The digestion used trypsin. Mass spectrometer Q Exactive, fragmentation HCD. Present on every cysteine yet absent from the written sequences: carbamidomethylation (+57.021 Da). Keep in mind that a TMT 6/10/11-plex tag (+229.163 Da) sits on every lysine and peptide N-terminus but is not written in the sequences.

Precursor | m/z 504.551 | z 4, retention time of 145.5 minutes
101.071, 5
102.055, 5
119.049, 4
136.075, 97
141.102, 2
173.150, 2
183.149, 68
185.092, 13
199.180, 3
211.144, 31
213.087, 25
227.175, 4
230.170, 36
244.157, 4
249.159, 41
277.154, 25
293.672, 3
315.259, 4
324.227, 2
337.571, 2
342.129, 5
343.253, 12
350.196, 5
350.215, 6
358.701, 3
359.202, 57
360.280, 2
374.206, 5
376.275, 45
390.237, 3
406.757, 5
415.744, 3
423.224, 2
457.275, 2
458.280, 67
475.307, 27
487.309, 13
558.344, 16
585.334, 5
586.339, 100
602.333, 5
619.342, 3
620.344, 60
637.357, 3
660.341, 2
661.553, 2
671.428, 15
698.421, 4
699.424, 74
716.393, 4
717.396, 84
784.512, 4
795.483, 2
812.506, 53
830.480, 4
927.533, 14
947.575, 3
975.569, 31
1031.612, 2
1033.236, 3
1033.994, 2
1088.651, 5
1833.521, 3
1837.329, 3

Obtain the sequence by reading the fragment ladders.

Precursor m/z 504.551, charge 4+, neutral mass 2014.175 Da.

For the y series, read from the C-terminus and start from water plus a proton (19.018):
y1 376.275: +357.257 = K(+229.16)
y3 620.344: +244.069 = a mass that would fit D + E, or M(+15.99) + P
y4 717.396: +97.052 = P
y5 830.480: +113.084 = L/I
y6 927.533: +97.053 = P
Step from the last y ion to MH+: 1087.65 = an unassigned stretch

For the b series, read from the N-terminus and start from a proton (1.007):
b1 343.253: +342.246 = L/I with the terminal +229.16
b2 458.280: +115.027 = D
b3 586.339: +128.059 = Q
b4 699.424: +113.085 = L/I
b5 812.506: +113.082 = L/I
b6 975.569: +163.063 = Y
b7 1088.651: +113.082 = L/I

Together the steps give LDQLLYLPLP[244.069 Da]K, with each open stretch written as its mass. L = Leu or Ile.

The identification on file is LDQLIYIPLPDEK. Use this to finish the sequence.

- DE: calculated 244.070, observed 244.069
The whole peptide comes to 2014.176 Da, against 2014.175 measured.

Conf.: 99%
Peak annotations: 101.071: Imm-Q, 102.055: Imm-E, 136.075: Imm-Y, 183.149: int. IP-CO, 185.092: int. PD-CO, 199.180: int. LI-CO, 211.144: int. IP, 213.087: int. PD, 227.175: int. LI, 230.170: intact tag, 244.157: y2-H2O++, 249.159: int. IY-CO, 277.154: int. IY, 315.259: a1, 324.227: int. IPL, 342.129: int. PDE, 343.253: b1, 350.196: y4-H2O++, 359.202: y4++, 374.206: int. YIP, 376.275: y1, 390.237: int. LIY, 415.744: y5++, 423.224: int. PLPD, 458.280: b2, 487.309: y2-H2O, 558.344: a3, 586.339: b3, 602.333: y3-H2O, 620.344: y3, 671.428: a4, 699.424: b4, 717.396: y4, 784.512: a5, 795.483: b5-NH3, 812.506: b5, 830.480: y5, 927.533: y6, 947.575: a6, 975.569: b6, 1088.651: b7